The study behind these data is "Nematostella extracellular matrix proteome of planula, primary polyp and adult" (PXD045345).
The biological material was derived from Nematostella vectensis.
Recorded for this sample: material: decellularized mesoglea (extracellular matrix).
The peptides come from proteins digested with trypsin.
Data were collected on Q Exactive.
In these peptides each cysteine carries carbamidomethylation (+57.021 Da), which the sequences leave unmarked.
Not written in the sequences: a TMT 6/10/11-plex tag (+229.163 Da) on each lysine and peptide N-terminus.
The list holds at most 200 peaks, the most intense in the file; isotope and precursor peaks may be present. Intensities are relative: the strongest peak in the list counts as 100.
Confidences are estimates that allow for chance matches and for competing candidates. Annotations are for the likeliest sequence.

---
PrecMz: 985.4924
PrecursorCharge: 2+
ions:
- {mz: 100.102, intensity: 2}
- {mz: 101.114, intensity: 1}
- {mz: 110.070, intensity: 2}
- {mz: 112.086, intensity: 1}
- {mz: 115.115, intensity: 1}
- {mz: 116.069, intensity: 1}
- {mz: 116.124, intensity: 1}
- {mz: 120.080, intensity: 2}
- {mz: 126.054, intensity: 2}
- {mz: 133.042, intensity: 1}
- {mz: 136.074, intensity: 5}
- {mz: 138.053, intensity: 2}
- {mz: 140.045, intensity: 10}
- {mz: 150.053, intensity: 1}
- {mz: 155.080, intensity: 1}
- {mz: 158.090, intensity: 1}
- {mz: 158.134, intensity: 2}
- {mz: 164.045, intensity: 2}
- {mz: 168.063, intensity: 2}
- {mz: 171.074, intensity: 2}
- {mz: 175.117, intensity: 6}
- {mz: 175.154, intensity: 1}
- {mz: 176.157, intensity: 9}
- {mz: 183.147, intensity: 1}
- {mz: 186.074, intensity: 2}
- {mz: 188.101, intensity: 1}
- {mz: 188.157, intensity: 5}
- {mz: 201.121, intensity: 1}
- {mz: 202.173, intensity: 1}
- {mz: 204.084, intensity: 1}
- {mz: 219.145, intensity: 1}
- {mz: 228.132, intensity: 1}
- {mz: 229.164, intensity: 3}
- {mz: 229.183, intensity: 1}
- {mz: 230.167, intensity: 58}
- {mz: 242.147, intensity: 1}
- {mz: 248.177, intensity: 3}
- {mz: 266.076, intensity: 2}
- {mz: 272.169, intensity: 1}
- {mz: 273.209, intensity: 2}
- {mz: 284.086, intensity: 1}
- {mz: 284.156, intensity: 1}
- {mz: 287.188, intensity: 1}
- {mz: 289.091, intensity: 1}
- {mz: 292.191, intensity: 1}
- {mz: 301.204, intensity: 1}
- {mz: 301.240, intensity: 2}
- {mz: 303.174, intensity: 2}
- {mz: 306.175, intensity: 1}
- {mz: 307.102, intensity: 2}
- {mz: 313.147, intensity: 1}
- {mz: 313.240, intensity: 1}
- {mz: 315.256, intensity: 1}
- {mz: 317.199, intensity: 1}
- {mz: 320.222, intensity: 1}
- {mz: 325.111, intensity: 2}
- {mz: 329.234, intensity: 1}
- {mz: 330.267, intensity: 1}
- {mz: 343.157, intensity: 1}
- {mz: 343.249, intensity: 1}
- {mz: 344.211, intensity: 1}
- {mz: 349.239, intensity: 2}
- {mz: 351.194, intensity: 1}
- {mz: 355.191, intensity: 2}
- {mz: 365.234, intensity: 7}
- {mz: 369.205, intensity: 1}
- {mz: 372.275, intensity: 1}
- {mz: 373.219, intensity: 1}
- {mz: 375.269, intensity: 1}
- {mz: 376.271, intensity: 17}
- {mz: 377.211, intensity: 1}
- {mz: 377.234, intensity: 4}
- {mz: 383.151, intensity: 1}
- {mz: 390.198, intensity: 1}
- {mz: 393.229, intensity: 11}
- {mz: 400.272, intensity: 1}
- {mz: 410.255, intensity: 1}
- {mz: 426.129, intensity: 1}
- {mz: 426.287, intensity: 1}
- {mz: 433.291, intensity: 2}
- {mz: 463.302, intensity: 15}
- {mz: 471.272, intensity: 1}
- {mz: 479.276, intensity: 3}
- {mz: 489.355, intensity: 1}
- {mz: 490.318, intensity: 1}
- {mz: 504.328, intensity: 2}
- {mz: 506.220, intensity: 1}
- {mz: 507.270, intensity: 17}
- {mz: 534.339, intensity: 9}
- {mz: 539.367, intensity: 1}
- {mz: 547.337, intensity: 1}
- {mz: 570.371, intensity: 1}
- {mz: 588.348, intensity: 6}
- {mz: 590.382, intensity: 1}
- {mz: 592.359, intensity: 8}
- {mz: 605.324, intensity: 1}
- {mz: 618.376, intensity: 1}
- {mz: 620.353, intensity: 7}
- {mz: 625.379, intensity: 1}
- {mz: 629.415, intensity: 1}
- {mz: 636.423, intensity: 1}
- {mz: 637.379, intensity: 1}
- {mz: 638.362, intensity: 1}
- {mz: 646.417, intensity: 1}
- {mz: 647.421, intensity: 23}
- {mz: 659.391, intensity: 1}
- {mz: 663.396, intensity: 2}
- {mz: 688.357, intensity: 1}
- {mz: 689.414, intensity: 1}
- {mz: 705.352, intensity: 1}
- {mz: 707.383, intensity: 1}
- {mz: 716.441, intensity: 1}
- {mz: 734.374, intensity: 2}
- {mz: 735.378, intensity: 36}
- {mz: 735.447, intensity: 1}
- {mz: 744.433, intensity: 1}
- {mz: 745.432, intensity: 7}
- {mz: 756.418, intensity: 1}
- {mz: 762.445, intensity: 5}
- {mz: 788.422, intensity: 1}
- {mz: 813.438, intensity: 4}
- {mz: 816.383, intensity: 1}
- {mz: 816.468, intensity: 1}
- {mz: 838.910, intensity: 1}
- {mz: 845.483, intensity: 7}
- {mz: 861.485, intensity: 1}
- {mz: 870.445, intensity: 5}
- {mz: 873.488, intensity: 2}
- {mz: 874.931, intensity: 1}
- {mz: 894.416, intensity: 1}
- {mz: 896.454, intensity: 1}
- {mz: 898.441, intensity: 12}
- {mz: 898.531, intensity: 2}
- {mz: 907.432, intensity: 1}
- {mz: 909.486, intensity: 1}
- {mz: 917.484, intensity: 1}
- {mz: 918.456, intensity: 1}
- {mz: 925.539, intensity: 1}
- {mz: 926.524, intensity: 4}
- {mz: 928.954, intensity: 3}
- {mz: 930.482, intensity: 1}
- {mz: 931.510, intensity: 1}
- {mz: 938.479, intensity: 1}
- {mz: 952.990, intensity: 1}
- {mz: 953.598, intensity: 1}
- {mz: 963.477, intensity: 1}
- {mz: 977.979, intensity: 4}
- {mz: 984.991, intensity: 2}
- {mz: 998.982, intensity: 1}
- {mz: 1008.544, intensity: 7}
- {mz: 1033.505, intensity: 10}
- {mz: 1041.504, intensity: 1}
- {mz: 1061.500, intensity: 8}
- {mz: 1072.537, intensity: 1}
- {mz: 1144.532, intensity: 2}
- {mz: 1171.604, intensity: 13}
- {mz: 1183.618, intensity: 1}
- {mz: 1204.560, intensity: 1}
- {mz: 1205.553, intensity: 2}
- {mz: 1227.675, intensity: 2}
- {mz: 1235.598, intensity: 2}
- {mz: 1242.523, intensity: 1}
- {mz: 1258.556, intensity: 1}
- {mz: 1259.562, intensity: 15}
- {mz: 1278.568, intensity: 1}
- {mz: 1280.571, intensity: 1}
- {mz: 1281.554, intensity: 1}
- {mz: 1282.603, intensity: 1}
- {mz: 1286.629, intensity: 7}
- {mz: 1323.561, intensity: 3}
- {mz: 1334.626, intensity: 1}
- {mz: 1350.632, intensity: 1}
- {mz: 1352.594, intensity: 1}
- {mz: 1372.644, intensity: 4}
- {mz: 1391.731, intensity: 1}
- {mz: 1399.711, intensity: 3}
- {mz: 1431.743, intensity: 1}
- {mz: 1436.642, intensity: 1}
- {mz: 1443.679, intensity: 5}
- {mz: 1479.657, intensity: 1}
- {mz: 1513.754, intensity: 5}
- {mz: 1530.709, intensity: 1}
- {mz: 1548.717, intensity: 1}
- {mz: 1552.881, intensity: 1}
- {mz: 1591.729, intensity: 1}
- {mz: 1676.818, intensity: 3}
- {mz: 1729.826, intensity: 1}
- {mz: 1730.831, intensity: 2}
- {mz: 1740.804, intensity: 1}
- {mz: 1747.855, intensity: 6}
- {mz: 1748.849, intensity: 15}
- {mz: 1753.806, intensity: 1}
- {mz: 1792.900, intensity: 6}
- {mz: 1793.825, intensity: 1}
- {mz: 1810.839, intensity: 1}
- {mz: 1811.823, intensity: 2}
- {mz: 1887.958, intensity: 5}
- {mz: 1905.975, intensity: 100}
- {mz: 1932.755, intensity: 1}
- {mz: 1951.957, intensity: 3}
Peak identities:
136.074  imm Y
230.167  intact tag
343.157  NID internal
365.234  a1+
376.271  y1+
393.229  b1+
426.129  YM[Oxidation]D internal
463.302  y2+
479.276  a2+
506.220  NIDY internal
507.270  b2+
534.339  y3+
592.359  a3+
620.353  b3+
629.415  y4-H2O+
647.421  y4+
707.383  a4+
735.378  b4+
744.433  y5-H2O+
762.445  y5+
845.483  y6-CH4SO+
870.445  a5+
898.441  b5+
909.486  y6+
1008.544  y7-CH4SO+
1033.505  a6+
1061.500  b6+
1072.537  y7+
1144.532  b7-CH4SO+
1171.604  y8-CH4SO+
1235.598  y8+
1259.562  b8-CH4SO+
1286.629  y9-CH4SO+
1323.561  b8+
1350.632  y9+
1372.644  b9-CH4SO+
1399.711  y10-CH4SO+
1436.642  b9+
1443.679  b10-CH4SO+
1513.754  y11-CH4SO+
1530.709  b11-CH4SO+
First choice: YNIDYYM[Oxidation]DLASK
How sure: high, 99%
Backbone bonds with an ion: 11 of 11
Order not fixed by the main ion series: none